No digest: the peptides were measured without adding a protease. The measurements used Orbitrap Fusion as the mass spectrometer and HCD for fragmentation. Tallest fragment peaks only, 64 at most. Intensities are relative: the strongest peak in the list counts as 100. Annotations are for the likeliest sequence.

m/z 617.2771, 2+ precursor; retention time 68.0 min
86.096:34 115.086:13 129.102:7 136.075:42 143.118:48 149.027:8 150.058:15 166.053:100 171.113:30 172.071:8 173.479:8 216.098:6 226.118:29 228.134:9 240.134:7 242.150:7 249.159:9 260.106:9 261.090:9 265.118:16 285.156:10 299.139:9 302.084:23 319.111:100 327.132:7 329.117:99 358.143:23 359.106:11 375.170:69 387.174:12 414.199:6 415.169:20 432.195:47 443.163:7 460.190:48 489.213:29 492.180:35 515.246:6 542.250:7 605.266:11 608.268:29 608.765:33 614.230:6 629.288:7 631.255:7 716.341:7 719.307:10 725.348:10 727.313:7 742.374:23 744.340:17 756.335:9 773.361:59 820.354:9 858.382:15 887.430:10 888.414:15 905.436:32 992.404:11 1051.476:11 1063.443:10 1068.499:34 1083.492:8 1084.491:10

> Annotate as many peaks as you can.
mz,ion
86.096,L/I immonium
136.075,Y immonium
143.118,a_2
166.053,y_1
171.113,b_2
216.098,internal TN
228.134,internal NL
242.150,b_3
265.118,y_2-64
299.139,internal YY-28
327.132,internal YY
329.117,y_2
414.199,b_5
492.180,y_3
515.246,b_6
605.266,y_4
608.268,p-18^2+
608.765,p-17^2+
629.288,b_7
719.307,y_5
725.348,b_8-17
742.374,b_8
820.354,y_6
887.430,b_9-18
888.414,b_9-17
905.436,b_9
992.404,y_8
1051.476,b_10-17
1063.443,y_9
1068.499,b_10

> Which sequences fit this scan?
* GLAGDTNLYYM(ox) | 0.99

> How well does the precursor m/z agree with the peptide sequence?
A theoretical m/z of 617.2764 puts the error at +1.1 ppm.

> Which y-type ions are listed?
y1, y2, y3, y4, y5, y6, y8 and y9.